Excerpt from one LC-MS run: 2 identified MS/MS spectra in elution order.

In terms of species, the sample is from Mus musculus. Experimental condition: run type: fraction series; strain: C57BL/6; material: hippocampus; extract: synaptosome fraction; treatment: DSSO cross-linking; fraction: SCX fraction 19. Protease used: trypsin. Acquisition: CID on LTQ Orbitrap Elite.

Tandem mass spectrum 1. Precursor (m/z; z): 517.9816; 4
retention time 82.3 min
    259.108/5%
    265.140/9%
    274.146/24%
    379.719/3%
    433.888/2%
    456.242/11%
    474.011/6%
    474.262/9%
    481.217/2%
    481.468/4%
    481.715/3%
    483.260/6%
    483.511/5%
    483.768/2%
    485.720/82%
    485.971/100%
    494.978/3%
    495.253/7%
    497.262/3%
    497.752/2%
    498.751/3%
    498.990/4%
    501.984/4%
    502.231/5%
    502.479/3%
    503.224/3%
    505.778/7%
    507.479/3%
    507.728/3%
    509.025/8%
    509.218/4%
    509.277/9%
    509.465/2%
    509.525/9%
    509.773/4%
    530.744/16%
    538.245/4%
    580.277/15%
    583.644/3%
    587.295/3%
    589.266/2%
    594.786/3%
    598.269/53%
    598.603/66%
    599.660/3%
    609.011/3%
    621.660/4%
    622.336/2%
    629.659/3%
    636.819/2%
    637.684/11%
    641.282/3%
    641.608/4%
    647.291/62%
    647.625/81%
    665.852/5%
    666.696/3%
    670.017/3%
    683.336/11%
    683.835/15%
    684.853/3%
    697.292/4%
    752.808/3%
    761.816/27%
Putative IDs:
1. [Acetyl]-SFGRDM[Oxidation]ELEHFDERDK (strong, 90%)
Formula: C87H129N25O32S | Calculated monoisotopic mass: 2067.8956 Da
Peak labels: 485.97 [y15++++ isotope] | 485.72 [y15++++] | 647.63 [y15+++ isotope] | 598.60 [y14+++ isotope] | 647.29 [y15+++] | 598.27 [y14+++] | 761.82 [b12++] | 274.15 [y4++] | 265.14 [y4-H2O++] | 259.11 [b2-H2O] | 502.23 [precursor-CH4SO++++ isotope] | 538.25 [y8++] | 501.98 [precursor-CH4SO++++] | 641.61 [b15+++] | 502.48 [precursor-CH4SO++++ 2nd isotope] | 594.79 [y9++] | 752.81 [b12-H2O++]

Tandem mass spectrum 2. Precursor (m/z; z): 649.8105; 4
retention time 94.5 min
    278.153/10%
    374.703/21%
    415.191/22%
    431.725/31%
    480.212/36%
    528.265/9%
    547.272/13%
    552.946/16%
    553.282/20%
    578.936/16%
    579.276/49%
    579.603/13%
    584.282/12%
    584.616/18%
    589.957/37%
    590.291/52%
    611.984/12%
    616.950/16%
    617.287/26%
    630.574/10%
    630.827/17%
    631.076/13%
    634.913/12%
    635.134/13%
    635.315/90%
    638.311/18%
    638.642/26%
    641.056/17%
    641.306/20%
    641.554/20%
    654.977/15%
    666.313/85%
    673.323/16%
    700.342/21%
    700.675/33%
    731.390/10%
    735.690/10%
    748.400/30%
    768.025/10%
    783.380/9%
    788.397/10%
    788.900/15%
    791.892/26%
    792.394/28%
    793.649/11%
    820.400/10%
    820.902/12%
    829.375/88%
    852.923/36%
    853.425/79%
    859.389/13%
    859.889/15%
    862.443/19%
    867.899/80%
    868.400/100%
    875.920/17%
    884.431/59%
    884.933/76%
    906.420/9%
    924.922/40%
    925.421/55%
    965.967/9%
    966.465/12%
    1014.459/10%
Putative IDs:
1. HPALSEINPNHPFQGQYSVSDMK (strong, 90%)
Formula: C114H170N32O36S | Calculated monoisotopic mass: 2595.2176 Da
Peak labels: 868.40 [y15++ isotope] | 635.32 [b6] | 829.38 [y7] | 666.31 [y6] | 867.90 [y15++] | 884.93 [b16++ isotope] | 884.43 [b16++] | 925.42 [y16++ isotope] | 590.29 [b16+++ isotope] | 579.28 [y5] | 924.92 [y16++] | 589.96 [b16+++] | 480.21 [y4] | 431.73 [b8++] | 748.40 [b7] | 792.39 [b14++ isotope] | 617.29 [y16+++ isotope] | 791.89 [b14++] | 415.19 [y7++] | 374.70 [b7++] | 862.44 [b8] | 875.92 [b16-NH3++] | 578.94 [y15+++] | 616.95 [y16+++] | 673.32 [b18+++] | 859.89 [y15-NH3++ isotope] | 859.39 [y15-NH3++] | 547.27 [b15+++] | 820.90 [b15++ isotope] | 966.47 [b17++ isotope] | 1014.46 [y9] | 278.15 [y2] | 820.40 [b15++] | 783.38 [b14-NH3++] | 528.27 [b14+++] | 965.97 [b17++]